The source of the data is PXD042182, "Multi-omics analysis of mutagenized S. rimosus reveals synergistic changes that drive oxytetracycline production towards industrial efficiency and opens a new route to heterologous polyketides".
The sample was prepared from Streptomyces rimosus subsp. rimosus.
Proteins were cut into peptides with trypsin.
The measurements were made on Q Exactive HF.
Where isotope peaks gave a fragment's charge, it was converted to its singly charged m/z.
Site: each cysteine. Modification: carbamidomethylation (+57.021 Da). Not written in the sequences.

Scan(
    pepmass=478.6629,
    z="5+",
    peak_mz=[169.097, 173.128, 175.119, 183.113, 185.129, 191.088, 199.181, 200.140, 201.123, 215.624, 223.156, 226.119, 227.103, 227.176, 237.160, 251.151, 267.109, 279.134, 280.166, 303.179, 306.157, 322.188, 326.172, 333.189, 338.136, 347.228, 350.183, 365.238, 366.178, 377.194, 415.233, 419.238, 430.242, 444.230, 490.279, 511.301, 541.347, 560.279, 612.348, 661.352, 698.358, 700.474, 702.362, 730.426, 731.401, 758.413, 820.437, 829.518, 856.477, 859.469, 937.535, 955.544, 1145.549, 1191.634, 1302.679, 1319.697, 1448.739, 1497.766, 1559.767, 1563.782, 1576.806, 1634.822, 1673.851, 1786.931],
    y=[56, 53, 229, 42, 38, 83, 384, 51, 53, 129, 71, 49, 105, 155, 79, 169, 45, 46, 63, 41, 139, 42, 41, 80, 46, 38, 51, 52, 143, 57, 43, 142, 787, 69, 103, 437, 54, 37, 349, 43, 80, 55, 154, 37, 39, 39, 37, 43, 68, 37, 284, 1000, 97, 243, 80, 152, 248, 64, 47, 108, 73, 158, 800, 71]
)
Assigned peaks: 169.097 -> int AP, 175.119 -> y1, 185.129 -> int LA, 199.181 -> a2, 215.624 -> y4^2+, 223.156 -> int HL-CO, 226.119 -> int PQ, 227.176 -> b2, 251.151 -> int HL, 306.157 -> int PAH, 322.188 -> int AHL, 333.189 -> y3, 377.194 -> int APAH, 419.238 -> int PAHL, 430.242 -> y4, 511.301 -> y5-H2O, 820.437 -> y8, 1191.634 -> y11, 1302.679 -> y12-NH3, 1319.697 -> y12, 1448.739 -> y13, 1559.767 -> y14-NH3, 1576.806 -> y14, 1673.851 -> y15, 1786.931 -> y16
Best match: LLAPAHLPQEQSQRPGHVPSAR, probability 99%
Modifications: none | Chemical formula: C104H169N35O30 | Calculated mass: 2388.2775 Da | Mass error: +0.3 ppm | Share of listed intensity explained: 54% | Backbone bonds with an ion: 11 of 21 | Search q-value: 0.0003 | Species: Streptomyces rimosus | Observed mass: 2388.278 Da